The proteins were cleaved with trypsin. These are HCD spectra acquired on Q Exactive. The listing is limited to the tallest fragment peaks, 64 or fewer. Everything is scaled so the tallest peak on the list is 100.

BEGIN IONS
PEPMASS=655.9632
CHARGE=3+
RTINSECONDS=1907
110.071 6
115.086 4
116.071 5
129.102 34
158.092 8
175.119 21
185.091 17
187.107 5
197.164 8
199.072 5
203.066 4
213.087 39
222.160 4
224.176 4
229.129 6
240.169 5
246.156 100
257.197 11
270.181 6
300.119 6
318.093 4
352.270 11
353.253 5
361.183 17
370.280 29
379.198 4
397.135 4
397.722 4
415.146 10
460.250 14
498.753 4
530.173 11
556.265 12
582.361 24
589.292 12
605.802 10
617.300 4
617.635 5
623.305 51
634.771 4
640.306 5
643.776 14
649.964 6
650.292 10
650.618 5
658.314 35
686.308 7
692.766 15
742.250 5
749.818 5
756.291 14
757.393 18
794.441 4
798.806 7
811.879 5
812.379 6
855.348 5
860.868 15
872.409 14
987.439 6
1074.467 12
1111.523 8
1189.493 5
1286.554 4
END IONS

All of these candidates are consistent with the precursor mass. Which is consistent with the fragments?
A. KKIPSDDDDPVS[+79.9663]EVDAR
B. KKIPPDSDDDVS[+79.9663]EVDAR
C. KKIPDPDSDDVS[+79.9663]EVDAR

Final answer: C, KKIPDPDSDDVS[+79.9663]EVDAR.

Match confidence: almost certain, 99%
Marked peaks: 129.102 = b2++ | 158.092 = y1-NH3 | 175.119 = y1 | 185.091 = PD-CO internal | 203.066 = DS internal | 213.087 = PD internal | 229.129 = y2-NH3 | 240.169 = b2-NH3 | 246.156 = y2 | 257.197 = b2 | 300.119 = PDS internal | 318.093 = DSD internal | 352.270 = b3-H2O | 353.253 = b3-NH3 | 361.183 = y3 | 370.280 = b3 | 379.198 = y7-H3PO4++ | 397.722 = b7++ | 415.146 = DPDS internal | 460.250 = y4 | 498.753 = b9++ | 530.173 = PDSDD internal | 556.265 = b10++ | 582.361 = b5 | 589.292 = y5 | 605.802 = b11++ | 623.305 = prec-H3PO4+++ | 640.306 = b12-H3PO4++ | 643.776 = y12-H3PO4++ | 649.964 = prec-H2O+++ | 650.292 = prec-NH3+++ | 658.314 = y6-H3PO4 | 692.766 = y12++ | 749.818 = y14-H3PO4++ | 756.291 = y6 | 794.441 = b7 | 798.806 = y14++ | 811.879 = b15-H3PO4++ | 812.379 = b15-H3PO4++ isotope | 860.868 = b15++ | 872.409 = y8-H3PO4 | 987.439 = y9-H3PO4 | 1074.467 = y10-H3PO4 | 1111.523 = b10 | 1189.493 = y11-H3PO4 | 1286.554 = y12-H3PO4